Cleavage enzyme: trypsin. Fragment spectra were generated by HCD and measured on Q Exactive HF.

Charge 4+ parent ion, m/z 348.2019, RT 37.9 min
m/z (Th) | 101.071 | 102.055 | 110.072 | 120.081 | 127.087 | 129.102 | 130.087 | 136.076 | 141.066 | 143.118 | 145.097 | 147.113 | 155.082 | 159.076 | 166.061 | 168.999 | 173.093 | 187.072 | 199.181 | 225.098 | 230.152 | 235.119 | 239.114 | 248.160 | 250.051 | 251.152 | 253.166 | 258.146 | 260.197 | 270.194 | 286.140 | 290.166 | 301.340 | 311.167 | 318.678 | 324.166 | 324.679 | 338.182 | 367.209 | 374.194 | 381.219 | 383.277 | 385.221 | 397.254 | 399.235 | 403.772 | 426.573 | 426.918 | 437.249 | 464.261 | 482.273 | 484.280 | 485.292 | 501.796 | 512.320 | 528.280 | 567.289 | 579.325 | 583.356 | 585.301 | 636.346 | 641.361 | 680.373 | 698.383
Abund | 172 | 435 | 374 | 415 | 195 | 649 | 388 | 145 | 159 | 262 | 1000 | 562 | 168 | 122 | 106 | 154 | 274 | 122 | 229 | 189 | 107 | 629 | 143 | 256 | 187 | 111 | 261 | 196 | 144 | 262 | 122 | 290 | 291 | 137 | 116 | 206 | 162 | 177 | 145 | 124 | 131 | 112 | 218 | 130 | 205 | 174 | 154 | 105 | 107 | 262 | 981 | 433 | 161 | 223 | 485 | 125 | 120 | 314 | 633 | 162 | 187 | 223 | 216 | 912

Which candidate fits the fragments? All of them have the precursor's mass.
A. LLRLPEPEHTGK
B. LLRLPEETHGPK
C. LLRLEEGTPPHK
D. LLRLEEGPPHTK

The peptide is LLRLEEGPPHTK (D). Count of matched b and y ions: 2 for A, 2 for B, 7 for C and 9 for D.

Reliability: 0.99
Fragment ions: 102.055 = imm. E, 110.072 = imm. H, 129.102 = y_1-H2O, 130.087 = y_1-NH3, 147.113 = y_1, 199.181 = a_2, 230.152 = y_2-H2O, 248.160 = y_2, 290.166 = y_5++, 318.678 = y_6++, 367.209 = y_3-H2O, 374.194 = y_7-H2O++, 383.277 = b_3, 385.221 = y_3, 399.235 = internal-RLE, 464.261 = y_4-H2O, 482.273 = y_4, 512.320 = internal-LRLE, 528.280 = internal-RLEE, 579.325 = y_5, 636.346 = y_6